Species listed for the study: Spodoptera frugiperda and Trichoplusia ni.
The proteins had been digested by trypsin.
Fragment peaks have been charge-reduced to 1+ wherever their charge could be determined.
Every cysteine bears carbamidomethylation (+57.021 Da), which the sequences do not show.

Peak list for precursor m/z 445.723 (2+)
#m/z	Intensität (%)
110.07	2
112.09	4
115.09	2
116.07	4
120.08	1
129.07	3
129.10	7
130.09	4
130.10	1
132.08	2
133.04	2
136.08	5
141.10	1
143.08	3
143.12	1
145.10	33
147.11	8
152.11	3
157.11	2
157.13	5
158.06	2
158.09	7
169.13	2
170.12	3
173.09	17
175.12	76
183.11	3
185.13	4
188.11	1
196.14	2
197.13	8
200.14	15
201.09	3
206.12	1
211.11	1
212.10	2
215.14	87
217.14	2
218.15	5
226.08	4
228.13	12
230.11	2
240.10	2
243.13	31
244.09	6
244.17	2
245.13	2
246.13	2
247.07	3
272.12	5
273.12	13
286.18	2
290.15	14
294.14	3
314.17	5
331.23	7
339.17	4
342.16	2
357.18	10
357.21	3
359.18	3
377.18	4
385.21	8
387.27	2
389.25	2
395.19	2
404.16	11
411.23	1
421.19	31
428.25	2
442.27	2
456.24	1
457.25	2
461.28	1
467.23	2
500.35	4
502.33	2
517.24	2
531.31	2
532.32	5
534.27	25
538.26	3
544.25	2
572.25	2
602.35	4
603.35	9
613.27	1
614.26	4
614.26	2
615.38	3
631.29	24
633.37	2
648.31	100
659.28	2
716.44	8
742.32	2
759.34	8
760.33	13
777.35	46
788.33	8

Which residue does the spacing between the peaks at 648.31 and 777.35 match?
Observed difference: 129.04. Matching residue: glutamate (E). Residue mass: 129.04.

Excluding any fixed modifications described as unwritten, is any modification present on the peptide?
No.

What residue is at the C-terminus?
Arginine, written R.

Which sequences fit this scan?
LENLMDR
Probability correct: 99%

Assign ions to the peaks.
112.09 imm R-17 | 157.11 y(1)-18 | 158.09 y(1)-17 | 175.12 y(1) | 200.14 internal-NL-28 | 215.14 a(2) | 217.14 internal-LM-28 | 226.08 internal-EN-18 | 228.13 internal-NL | 243.13 b(2) | 244.09 internal-EN | 245.13 internal-LM | 247.07 internal-MD | 273.12 y(2)-17 | 290.15 y(2) | 339.17 b(3)-18 | 357.18 b(3) | 359.18 internal-NLM | 404.16 y(3)-17 | 421.19 y(3) | 517.24 y(4)-17 | 534.27 y(4) | 631.29 y(5)-17 | 648.31 y(5) | 759.34 y(6)-18 | 760.33 y(6)-17 | 777.35 y(6)

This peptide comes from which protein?
Staphylococcal nuclease domain-containing protein 1 (SFRICE_007818, A0A2H1W6B7, Spodoptera frugiperda), residues 693 to 699 (other genes whose proteins hold it: 1).

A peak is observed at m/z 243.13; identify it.
m/z 243.13 represents b(2), namely the first 2 residues (LE), charge 1+.

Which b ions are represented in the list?
b2 and b3.